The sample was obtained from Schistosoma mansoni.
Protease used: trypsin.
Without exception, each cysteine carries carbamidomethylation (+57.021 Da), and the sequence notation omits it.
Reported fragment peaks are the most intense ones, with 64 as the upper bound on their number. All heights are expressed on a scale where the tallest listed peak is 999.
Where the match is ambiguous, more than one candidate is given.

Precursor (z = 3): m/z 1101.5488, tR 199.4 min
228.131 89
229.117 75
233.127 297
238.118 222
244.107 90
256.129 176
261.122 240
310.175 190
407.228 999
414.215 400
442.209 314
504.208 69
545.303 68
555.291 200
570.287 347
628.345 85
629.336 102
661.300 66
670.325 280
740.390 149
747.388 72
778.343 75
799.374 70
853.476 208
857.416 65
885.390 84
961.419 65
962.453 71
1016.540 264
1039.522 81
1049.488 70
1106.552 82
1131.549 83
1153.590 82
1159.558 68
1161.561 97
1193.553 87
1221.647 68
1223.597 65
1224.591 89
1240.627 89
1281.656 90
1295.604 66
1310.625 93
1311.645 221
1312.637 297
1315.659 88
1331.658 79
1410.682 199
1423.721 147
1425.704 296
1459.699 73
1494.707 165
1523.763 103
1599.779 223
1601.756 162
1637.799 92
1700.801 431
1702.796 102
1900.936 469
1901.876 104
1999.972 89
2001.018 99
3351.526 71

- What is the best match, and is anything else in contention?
  AGVPTGWLDASTFVSLTSSNASHYLGLYPYK, probability 99%

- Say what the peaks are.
  y2 = 310.175 | y3 = 407.228 | y4 = 570.287 | y6 = 740.390 | y7 = 853.476 | y8 = 1016.540 | y9 = 1153.590 | y10 = 1240.627 | y11 = 1311.645 | y12 = 1425.704 | y14 = 1599.779 | y15 = 1700.801 | y17 = 1900.936 | y18 = 1999.972 | y25^2 = 1410.682 | b3 = 228.131 | b26^2 = 1310.625 | y10-NH3 = 1223.597 | y13-H2O = 1494.707 | y21-NH3^2 = 1159.558 | int(LD) = 229.117 | int(YP-CO) = 233.127 | int(PTG-H2O) = 238.118 | int(GW) = 244.107 | int(PTG) = 256.129 | int(YP) = 261.122 | int(PTGWL) = 555.291 | y10-NH3 iso1 = 1224.591 | y11 iso1 = 1312.637

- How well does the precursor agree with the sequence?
  From the calculated m/z, 1101.5505, an error of -1.5 ppm follows.

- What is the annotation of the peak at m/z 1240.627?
  At m/z 1240.627 the ion is y10, which denotes the last 10 residues (SHYLGLYPYK), charge 1+.